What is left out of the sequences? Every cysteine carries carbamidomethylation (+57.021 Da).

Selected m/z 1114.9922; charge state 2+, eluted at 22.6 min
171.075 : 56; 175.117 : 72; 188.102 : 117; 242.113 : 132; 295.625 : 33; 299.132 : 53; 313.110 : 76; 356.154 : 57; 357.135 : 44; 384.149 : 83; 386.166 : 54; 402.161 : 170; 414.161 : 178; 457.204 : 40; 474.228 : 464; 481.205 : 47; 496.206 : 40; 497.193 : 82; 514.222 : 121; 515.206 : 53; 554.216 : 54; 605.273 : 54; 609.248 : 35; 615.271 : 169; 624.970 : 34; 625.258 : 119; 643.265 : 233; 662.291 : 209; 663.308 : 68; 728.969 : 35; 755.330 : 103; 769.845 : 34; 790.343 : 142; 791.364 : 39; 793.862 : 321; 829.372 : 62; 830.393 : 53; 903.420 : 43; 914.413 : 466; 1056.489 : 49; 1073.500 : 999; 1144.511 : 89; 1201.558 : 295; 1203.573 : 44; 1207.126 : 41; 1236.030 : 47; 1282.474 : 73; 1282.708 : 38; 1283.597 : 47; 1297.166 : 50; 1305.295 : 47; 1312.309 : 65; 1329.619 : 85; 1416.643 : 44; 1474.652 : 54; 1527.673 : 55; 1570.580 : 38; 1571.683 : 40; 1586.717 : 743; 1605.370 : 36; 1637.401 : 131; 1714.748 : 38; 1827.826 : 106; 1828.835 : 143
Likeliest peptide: GDTGAP[+15.9949]GAP[+15.9949]GSQGAP[+15.9949]GLQGMP[+15.9949]GER (75%)
Measured neutral mass: 2227.970 Da
Explained peaks:
175.117 y_1
474.228 y_4
605.273 y_5
662.291 y_6
790.343 y_7
903.420 y_8
1073.500 y_10
1201.558 y_12
1329.619 y_13
1416.643 y_14
1586.717 y_16
793.862 y_16++
829.372 y_17++
1827.826 y_19
914.413 y_19++
402.161 b_5
515.206 b_6
643.265 b_8
457.204 y_4-NH3
313.110 b_4-H2O
384.149 b_5-H2O
497.193 b_6-H2O
554.216 b_7-H2O
625.258 b_8-H2O
615.271 a_8
171.075 internal-P[+15.9949]G
242.113 internal-GAP[+15.9949]
299.132 internal-GAP[+15.9949]G
386.166 internal-P[+15.9949]GSQ
514.222 internal-P[+15.9949]GSQGA
1828.835 y_19 isotope

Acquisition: Enzyme: trypsin. MS instrument: LTQ Orbitrap Velos.